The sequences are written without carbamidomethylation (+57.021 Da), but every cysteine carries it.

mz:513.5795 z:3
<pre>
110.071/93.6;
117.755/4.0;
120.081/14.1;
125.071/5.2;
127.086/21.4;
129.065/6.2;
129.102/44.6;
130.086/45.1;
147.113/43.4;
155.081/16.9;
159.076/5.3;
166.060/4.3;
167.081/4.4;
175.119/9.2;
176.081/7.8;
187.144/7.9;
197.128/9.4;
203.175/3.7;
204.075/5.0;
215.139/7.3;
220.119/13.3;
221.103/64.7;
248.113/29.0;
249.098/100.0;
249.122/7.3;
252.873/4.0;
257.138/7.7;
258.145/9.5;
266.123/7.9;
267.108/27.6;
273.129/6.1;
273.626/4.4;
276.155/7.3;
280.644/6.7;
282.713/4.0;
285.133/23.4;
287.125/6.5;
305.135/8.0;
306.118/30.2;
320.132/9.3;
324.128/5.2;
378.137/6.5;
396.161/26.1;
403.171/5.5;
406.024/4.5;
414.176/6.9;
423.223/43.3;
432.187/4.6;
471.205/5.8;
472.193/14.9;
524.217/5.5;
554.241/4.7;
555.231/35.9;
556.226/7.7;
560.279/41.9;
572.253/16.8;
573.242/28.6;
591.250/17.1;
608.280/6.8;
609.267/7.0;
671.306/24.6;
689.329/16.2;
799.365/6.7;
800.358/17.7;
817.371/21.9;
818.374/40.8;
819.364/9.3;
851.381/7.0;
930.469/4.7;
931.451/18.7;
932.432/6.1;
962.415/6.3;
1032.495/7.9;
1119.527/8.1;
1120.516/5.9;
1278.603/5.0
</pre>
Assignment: QHGPSTLEQ[+0.9840]HFEK, near certain, 98%
Mods: deamidation on Q9
Theoretical neutral mass: 1537.7161 Da
Mass error: +0.4 ppm
Matched intensity: 68%
Bond coverage: 10 of 12
Precursor neutral mass: 1537.717 Da
Annotation: 110.071 -> H immonium | 120.081 -> F immonium | 127.086 -> internal GP-CO | 129.102 -> y1-H2O | 130.086 -> y1-NH3 | 147.113 -> y1 | 155.081 -> internal GP | 187.144 -> internal TL-CO | 197.128 -> internal TL-H2O | 215.139 -> internal TL | 248.113 -> b2-H2O | 249.098 -> b2-NH3 | 257.138 -> internal HF-CO | 258.145 -> y2-H2O | 266.123 -> b2 | 267.108 -> internal Q[+0.9840]H | 276.155 -> y2 | 280.644 -> y4²⁺ | 285.133 -> internal HF | 305.135 -> b3-H2O | 306.118 -> b3-NH3 | 403.171 -> b4-NH3 | 414.176 -> internal Q[+0.9840]HF | 423.223 -> y3 | 560.279 -> y4 | 591.250 -> b6-NH3 | 608.280 -> b6 | 671.306 -> y5-H2O | 689.329 -> y5 | 800.358 -> y6-H2O | 818.374 -> y6 | 819.364 -> y6 13C | 931.451 -> y7 | 962.415 -> b9-NH3 | 1032.495 -> y8 | 1119.527 -> y9 | 1120.516 -> y9 13C

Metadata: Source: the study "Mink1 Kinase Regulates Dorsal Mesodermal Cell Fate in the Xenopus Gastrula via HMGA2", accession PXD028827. Source organism: Xenopus tropicalis. Conditions of this sample: material: whole embryo lysate, soluble fraction; genotype: wild type; treatment: uninjected control; time: stage 12. Analysis was carried out on LTQ Orbitrap Elite.